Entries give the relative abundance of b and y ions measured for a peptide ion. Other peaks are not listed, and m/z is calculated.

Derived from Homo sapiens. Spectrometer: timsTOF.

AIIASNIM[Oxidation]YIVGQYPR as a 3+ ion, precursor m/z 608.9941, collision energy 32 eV
    272.172 = 1000 <y2>
    435.235 = 703 <y3>
    620.315 = 135 <y5>
    683.409 = 257 <b7>
    719.383 = 541 <y6>
    832.468 = 311 <y7>

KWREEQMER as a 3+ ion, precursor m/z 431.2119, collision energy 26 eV
    304.162 = 137 <y2>
    435.202 = 138 <y3>
    471.283 = 87 <b3>
    489.227 = 57 <y7²⁺>
    563.261 = 190 <y4>
    582.267 = 1000 <y8²⁺>
    692.303 = 156 <y5>
    729.368 = 39 <b5>
    821.346 = 93 <y6>
    857.426 = 75 <b6>
    988.467 = 85 <b7>

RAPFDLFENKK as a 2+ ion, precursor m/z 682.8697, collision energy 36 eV
    228.146 = 348 <b2>
    275.208 = 833 <y2>
    325.198 = 180 <b3>
    389.251 = 143 <y3>
    472.267 = 422 <b4>
    518.293 = 366 <y4>
    587.294 = 571 <b5>
    665.362 = 385 <y5>
    700.378 = 1000 <b6>
    778.446 = 397 <y6>
    847.446 = 925 <b7>
    893.473 = 75 <y7>
    976.489 = 702 <b8>
    1090.532 = 751 <b9>
    1208.631 = 379 <y10>
    1218.627 = 211 <b10>

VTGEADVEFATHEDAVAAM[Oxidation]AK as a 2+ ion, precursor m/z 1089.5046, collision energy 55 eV
    365.185 = 342 <y3>
    387.187 = 335 <b4>
    436.222 = 1000 <y4>
    507.260 = 247 <y5>
    573.251 = 367 <b6>
    672.320 = 405 <b7>
    677.365 = 329 <y7>
    792.392 = 253 <y8>
    801.362 = 304 <b8>
    921.435 = 981 <y9>
    1019.468 = 329 <b10>
    1058.494 = 165 <y10>
    1159.541 = 342 <y11>
    1377.647 = 158 <y13>
    1506.689 = 133 <y14>

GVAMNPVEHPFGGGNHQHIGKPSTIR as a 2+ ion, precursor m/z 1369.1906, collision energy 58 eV
    573.336 = 630 <y5>
    701.430 = 959 <y6>
    758.452 = 438 <y7>
    798.381 = 343 <b8>
    871.536 = 288 <y8>
    935.440 = 808 <b9>
    1008.595 = 1000 <y9>
    1273.712 = 589 <y11>

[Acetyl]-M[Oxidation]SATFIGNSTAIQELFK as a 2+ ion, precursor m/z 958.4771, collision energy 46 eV
    536.308 = 691 <y4>
    664.366 = 841 <y5>
    777.451 = 533 <y6>
    848.488 = 1000 <y7>
    949.535 = 561 <y8>
    1036.567 = 271 <y9>
    1139.504 = 448 <b11>
    1150.610 = 355 <y10>
    1207.632 = 832 <y11>

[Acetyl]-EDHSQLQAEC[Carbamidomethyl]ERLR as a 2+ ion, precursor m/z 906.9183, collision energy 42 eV
    639.237 = 316 <b5>
    733.377 = 456 <y5>
    862.420 = 691 <y6>
    880.380 = 669 <b7>
    933.457 = 610 <y7>
    951.417 = 353 <b8>
    1080.459 = 1000 <b9>
    1174.600 = 331 <y9>